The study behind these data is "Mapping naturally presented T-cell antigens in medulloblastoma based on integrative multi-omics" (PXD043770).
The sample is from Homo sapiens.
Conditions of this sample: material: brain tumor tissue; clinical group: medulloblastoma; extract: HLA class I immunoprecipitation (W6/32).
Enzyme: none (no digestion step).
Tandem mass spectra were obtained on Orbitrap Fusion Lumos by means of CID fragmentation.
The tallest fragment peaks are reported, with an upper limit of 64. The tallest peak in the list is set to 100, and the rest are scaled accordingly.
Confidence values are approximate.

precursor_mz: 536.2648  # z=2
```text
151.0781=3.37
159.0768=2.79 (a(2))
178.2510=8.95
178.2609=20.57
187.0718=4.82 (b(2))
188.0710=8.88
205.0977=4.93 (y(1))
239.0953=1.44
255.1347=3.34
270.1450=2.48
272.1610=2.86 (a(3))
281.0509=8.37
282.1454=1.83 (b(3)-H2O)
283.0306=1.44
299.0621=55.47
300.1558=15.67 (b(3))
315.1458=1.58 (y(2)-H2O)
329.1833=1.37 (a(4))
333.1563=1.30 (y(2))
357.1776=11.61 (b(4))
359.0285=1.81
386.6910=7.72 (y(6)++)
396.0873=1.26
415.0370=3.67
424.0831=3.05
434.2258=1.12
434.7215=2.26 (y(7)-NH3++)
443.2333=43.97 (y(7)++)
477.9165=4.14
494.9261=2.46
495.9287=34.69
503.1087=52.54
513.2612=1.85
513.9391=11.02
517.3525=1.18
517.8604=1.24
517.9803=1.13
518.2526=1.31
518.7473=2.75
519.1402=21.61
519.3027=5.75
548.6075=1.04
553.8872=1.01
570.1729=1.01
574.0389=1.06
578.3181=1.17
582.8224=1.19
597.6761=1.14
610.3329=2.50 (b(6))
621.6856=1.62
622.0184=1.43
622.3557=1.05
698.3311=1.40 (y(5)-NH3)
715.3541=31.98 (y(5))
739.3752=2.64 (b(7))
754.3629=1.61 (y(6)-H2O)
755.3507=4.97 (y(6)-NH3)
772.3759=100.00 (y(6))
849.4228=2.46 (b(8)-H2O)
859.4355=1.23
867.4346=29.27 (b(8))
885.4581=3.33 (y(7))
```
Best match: DAIGPREQW
Estimated confidence: 99%
Modified residues: none
Formula: C47H70N14O15
Calculated monoisotopic mass: 1070.5145 Da
Intensity explained: 50%
Bond coverage: 6 of 8
Protein match: Protein FRG1 (FRG1, Q14331)
Residues: 130-138
Taxon: Homo sapiens
Measured neutral mass: 1070.515 Da
Order not shown by the fragments: D1-A2, P5-R6